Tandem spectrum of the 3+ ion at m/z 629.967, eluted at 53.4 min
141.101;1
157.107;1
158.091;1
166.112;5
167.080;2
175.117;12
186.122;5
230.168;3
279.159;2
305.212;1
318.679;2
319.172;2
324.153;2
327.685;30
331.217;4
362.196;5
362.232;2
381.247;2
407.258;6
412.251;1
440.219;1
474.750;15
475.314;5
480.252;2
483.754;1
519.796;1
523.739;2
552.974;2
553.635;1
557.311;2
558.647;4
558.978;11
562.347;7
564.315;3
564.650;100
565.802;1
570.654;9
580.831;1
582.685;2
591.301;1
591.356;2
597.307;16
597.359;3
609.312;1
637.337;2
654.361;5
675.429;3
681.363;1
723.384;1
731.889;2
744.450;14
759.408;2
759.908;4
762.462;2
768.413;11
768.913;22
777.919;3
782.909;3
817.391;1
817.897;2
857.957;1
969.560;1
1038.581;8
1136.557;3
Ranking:
1. [TMTpro]-GLSLS[Phospho]PQS[Phospho]PPERR: 0.99
Mods: a TMTpro tag on the N-terminus, phosphorylation on S5 and phosphorylation on S8
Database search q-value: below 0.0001
Neutral mass: 1886.879 Da
Stretches of unproven order: P6-S8, P10-E11
Peak labels:
y1-H2O+ 157.107
y1-NH3+ 158.091
y2++ 166.112
y1+ 175.117
y4++ 279.159
whole tag 305.212
y5-H2O++ 318.679
y5-NH3++ 319.172
internal PPE 324.153
y5++ 327.685
y2+ 331.217
y6-H3PO4++ 362.196
b1+ 362.232
y8-H3PO4++ 474.750
b2+ 475.314
internal PPER 480.252
y8++ 523.739
y4+ 557.311
b3+ 562.347
parent-H3PO4+++ 597.307
y5-NH3+ 637.337
y5+ 654.361
b4+ 675.429
y6-H3PO4+ 723.384
b5-H3PO4+ 744.450
b7-H3PO4+ 969.560
b8-H3PO4+ 1136.557

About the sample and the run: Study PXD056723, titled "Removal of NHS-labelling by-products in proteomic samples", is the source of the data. Species in the dataset: Homo sapiens and Bos taurus. Sample details: strain: Expi293; material: cell line tryptic peptides; treatment: pooled quench conditions; extract: phosphopeptide enriched (Zr IMAC); pooled channels: Tris, hydroxylamine, methylamine quench. Digest: trypsin. Spectra were recorded on Orbitrap Ascend using HCD fragmentation.